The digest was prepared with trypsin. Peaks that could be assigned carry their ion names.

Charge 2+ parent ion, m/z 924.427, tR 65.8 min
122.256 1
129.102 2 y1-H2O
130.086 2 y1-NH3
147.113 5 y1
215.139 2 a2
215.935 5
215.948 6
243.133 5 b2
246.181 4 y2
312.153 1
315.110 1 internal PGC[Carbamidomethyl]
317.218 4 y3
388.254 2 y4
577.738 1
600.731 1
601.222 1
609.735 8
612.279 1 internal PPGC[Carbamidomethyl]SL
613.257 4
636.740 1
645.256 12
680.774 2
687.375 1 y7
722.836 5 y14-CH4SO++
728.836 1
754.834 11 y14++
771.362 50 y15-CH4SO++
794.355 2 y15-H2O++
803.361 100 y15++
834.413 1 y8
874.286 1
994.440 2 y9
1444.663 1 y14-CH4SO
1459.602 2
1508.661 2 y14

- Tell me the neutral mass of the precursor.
  Applying (m/z − 1.00728) × 2 yields 1846.839 Da.

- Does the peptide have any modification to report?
  Yep: carbamidomethylation on C6, carbamidomethylation on C9 and oxidation on M10.

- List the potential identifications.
  IEPPGC[Carbamidomethyl]SLC[Carbamidomethyl]M[Oxidation]GNQAAVK 99%